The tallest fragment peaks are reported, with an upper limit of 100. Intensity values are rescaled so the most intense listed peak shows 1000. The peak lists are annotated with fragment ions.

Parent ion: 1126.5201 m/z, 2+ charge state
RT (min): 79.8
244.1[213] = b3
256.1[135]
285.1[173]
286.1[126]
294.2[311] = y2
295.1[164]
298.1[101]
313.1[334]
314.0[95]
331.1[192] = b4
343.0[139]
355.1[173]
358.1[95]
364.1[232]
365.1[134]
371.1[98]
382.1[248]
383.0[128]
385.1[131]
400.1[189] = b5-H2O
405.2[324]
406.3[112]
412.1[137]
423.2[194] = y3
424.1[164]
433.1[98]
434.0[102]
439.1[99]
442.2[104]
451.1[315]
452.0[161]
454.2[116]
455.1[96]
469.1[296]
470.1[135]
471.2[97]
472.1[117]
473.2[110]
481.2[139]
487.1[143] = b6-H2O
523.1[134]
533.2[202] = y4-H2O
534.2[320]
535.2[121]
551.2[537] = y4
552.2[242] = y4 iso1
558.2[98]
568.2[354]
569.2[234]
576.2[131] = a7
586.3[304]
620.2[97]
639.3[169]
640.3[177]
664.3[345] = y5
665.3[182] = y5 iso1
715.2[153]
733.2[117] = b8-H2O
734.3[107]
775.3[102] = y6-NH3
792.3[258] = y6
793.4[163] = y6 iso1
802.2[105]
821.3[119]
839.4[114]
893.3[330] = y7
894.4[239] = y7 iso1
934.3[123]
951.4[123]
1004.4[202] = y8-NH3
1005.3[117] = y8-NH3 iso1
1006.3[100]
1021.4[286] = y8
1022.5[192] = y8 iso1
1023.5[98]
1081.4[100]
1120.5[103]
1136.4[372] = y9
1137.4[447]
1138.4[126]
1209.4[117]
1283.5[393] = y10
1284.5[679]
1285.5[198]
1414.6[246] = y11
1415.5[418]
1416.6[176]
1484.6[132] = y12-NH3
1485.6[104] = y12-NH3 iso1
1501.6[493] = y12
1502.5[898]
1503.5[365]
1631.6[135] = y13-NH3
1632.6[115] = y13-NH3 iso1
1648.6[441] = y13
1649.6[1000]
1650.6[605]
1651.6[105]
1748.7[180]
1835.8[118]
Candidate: EGGSSSVFSMFDQTQIQEFK (0.99)
Modifications: none
Molecular formula: C98H146N24O35S
Theoretical neutral mass: 2251.0103 Da
Precursor mass error: +6.8 ppm
Intensity explained: 34%
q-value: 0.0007
Neutral mass: 2251.026 Da
Specificity: one end was not made by the enzyme
Stretches of unproven order: E1-G3, S5-V7, F19-K20

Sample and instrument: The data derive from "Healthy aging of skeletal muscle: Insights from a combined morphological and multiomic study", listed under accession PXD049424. Sample origin: Homo sapiens. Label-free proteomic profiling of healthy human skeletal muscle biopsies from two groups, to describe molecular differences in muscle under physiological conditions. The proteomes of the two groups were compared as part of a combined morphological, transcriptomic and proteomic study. The sample: material: skeletal muscle biopsy; clinical group: healthy (no neuromuscular disorder); extract: whole tissue protein lysate, tryptic digest. The proteins were cleaved with trypsin. For these measurements the instrument was Orbitrap Fusion Lumos and fragmentation was done by HCD. MS2 resolution: low (0.5 m/z tolerance).